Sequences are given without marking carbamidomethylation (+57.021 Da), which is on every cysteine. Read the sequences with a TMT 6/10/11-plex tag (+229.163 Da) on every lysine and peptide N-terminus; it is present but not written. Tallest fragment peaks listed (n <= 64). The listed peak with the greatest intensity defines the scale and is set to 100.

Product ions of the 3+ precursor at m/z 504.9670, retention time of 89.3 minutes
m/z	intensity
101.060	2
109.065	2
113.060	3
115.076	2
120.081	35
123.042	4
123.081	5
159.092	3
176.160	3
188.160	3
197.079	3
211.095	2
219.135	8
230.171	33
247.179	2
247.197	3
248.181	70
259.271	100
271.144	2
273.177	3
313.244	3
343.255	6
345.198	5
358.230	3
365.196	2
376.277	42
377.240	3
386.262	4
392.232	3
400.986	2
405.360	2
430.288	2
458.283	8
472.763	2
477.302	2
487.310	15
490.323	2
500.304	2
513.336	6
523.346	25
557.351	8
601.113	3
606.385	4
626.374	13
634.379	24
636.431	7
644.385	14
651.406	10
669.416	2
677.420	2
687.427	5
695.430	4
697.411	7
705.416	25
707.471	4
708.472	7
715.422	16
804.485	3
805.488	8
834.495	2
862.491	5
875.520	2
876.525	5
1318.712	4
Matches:
- DLVSAFFQK, 0.98
Elemental formula: C66[13C]8H115N13[15N]2O18
Bonds covered: 7 of 8
Species: Bacillus subtilis
Measured neutral mass: 1511.879 Da
Peaks accounted for:
101.060	2	unknown
109.065	2	unknown
113.060	3	unknown
115.076	2	unknown
120.081	35	imm(F)
123.042	4	unknown
123.081	5	unknown
159.092	3	unknown
176.160	3	unknown
188.160	3	unknown
197.079	3	unknown
211.095	2	unknown
219.135	8	unknown
230.171	33	tag ion
247.179	2	unknown
247.197	3	unknown
248.181	70	unknown
259.271	100	unknown
271.144	2	unknown
273.177	3	unknown
313.244	3	unknown
343.255	6	unknown
345.198	5	b1
358.230	3	unknown
365.196	2	unknown
376.277	42	y1
377.240	3	unknown
386.262	4	unknown
392.232	3	unknown
400.986	2	unknown
405.360	2	unknown
430.288	2	a2
458.283	8	b2
472.763	2	unknown
477.302	2	unknown
487.310	15	y2-17
490.323	2	unknown
500.304	2	unknown
513.336	6	unknown
523.346	25	unknown
557.351	8	b3
601.113	3	unknown
606.385	4	unknown
626.374	13	b4-18
634.379	24	y3-17
636.431	7	unknown
644.385	14	b4
651.406	10	y3
669.416	2	unknown
677.420	2	unknown
687.427	5	a5
695.430	4	unknown
697.411	7	b5-18
705.416	25	unknown
707.471	4	unknown
708.472	7	unknown
715.422	16	b5
804.485	3	unknown
805.488	8	unknown
834.495	2	a6
862.491	5	b6
875.520	2	unknown
876.525	5	unknown
1318.712	4	unknown

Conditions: Species of origin: Bacillus subtilis PY79. The sample: strain: PY79; material: mature spores; extract: high pH reversed-phase peptide fraction; fraction: 8. Protein digestion was performed with trypsin. The instrument used was Orbitrap Fusion.